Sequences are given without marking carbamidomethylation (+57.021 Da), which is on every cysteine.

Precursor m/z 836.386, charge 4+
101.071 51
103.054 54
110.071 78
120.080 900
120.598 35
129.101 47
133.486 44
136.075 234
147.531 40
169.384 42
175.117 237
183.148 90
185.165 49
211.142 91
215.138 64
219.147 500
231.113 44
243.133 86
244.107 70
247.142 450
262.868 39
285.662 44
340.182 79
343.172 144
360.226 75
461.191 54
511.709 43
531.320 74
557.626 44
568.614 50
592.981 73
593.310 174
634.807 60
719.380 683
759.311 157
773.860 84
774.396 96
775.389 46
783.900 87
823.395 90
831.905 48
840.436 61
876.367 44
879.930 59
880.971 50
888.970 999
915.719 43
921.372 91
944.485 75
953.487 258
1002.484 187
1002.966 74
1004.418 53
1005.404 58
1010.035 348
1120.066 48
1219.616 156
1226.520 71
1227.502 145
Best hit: [Gln->pyro-Glu]-QFDGRGNYTFGLTEQVMFHEIDQDKIDR, fairly high, 90%
PTMs: cyclisation to pyroglutamate on the N-terminus | Elemental formula: C147H216N40O48S | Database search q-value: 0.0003 | Organism: Streptomyces coelicolor | Order not fixed by the main ion series: Q1-Y8, F10-G11, L12-Q15, M17-F18, H19-D22, Q23-D24, K25-D27
Matched peaks: 175.117 is y1, 531.320 is y4, 774.396 is y6, 634.807 is y10²⁺, 773.860 is y12²⁺, 823.395 is y13²⁺, 921.372 is b8, 461.191 is b8²⁺, 511.709 is b9²⁺, 1226.520 is b11, 1004.418 is b9-H2O, 1005.404 is b9-NH3, 231.113 is a2, 101.071 is imm. Q, 110.071 is imm. H, 120.080 is imm. F, 136.075 is imm. Y

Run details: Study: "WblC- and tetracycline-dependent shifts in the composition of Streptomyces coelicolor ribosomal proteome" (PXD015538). Source organism: Streptomyces coelicolor A3(2). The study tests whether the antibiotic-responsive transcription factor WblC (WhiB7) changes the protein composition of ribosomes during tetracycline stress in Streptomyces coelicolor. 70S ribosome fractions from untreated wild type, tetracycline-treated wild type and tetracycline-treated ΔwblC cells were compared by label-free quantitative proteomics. Sample conditions: strain: A3(2); material: 70S ribosome fraction; genotype: wild type; treatment: untreated. Digestion of the proteins employed trypsin. Fragmentation by HCD; spectra measured on Q Exactive.